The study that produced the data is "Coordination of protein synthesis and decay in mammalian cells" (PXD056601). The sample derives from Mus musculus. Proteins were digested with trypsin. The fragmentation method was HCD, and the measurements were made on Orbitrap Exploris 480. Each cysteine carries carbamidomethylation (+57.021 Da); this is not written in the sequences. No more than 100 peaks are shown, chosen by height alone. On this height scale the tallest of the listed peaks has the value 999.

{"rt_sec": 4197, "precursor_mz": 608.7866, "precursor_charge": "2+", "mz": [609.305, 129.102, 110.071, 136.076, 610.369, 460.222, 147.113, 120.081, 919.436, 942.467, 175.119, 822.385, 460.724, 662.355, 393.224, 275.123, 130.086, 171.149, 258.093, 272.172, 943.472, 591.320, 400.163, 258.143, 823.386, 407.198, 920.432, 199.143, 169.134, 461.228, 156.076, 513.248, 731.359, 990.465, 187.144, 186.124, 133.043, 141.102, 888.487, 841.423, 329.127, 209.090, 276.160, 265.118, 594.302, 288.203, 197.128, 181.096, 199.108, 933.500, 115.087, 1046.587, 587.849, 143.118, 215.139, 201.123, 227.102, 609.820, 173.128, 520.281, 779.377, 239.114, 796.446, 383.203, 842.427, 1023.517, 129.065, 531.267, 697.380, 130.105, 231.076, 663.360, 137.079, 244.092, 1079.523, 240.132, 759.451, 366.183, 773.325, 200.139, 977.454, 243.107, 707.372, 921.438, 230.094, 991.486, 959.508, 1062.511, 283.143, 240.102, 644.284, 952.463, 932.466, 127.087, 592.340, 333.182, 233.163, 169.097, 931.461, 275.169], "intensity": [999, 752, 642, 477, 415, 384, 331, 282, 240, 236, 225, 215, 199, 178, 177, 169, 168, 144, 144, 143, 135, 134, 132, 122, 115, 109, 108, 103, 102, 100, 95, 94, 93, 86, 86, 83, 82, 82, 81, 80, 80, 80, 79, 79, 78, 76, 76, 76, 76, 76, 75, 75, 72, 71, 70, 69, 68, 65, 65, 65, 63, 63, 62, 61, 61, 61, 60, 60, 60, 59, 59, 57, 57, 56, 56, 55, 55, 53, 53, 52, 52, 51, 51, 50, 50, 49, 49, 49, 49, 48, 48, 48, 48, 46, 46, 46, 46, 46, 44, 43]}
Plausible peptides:
1. EPAPCAALMEK, 0.99
Modifications: only the fixed ones
Elemental formula: C51H85N13O17S2
Calculated mass: 1215.5628 Da
Bonds covered: 9 of 10
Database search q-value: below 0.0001
Protein match: Protein HGH1 homolog (Hgh1, Q8C3I8)
Location: 141-151
Neutral mass: 1215.559 Da
Marked peaks:
y1-H2O 129.10
y1-NH3 130.09
y1-H2O M+1 130.11
immonium C(cam) 133.04
y1 147.11
a2 199.11
b2-H2O 209.09
b2 227.10
y2-H2O 258.14
y2 276.16
int APC 329.13
int APCA 400.16
y3 407.20
y8^2+ 460.22
y8^2+ M+1 460.72
y8^2+ M+2 461.23
int PCAAL 513.25
y4 520.28
y5 591.32
y6 662.36
y6 M+1 663.36
y7 822.39
y7 M+1 823.39
y8 919.44
y8 M+1 920.43
y8 M+2 921.44
y9 990.47